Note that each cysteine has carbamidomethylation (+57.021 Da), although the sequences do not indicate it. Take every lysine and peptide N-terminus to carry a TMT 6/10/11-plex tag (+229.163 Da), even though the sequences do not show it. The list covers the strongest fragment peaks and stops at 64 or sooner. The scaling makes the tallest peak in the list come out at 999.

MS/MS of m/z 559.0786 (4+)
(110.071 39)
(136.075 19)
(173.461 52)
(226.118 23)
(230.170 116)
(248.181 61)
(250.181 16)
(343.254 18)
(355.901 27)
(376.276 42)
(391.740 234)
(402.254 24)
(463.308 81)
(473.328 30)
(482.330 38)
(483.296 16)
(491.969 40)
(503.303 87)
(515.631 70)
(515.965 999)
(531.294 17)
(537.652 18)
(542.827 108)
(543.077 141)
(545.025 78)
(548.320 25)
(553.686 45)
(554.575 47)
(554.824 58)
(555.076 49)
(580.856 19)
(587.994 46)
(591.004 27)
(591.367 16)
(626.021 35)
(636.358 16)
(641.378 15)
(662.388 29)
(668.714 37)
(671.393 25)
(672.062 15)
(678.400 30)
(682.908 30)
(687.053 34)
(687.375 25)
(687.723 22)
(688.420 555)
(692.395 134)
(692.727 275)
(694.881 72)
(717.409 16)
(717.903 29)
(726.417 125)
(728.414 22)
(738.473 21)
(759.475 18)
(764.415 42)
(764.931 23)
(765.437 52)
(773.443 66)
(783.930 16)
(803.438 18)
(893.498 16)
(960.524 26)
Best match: IRPADQYKDPQSK 0.99
Modifications: only the fixed ones
Molecular formula: C91[13C]12H168N23[15N]3O28
Matched intensity: 61%
Bonds covered: 10 of 12
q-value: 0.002
Neutral mass: 2232.285 Da
Stretches of unproven order: P3-A4, K8-D9
Peak identities:
515.965 → b9+++
688.420 → y4
391.740 → b5++
726.417 → y8++
230.170 → tag ion
463.308 → y2
773.443 → b9++
554.824 → p-NH3++++
555.076 → p-NH3++++ isotope
554.575 → p-H2O++++
376.276 → y1
764.415 → int(DQYK)
482.330 → b2-NH3
717.903 → y8-NH3++
662.388 → y7++
591.004 → b11+++
548.320 → b10+++
671.393 → y4-NH3
764.931 → b9-NH3++
226.118 → int(PQ)
580.856 → y6++
136.075 → Imm-Y
343.254 → b1
783.930 → y9++
591.367 → y3
636.358 → int(YKD)
250.181 → b2++
893.498 → b6-NH3
717.409 → y8-H2O++

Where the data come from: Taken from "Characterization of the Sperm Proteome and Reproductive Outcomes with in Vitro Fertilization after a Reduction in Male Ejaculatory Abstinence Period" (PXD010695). The sample comes from Homo sapiens. The sample: material: sperm from semen; clinical group: normal. For digestion, trypsin was used. MS instrument: Orbitrap Fusion | fragmentation: HCD.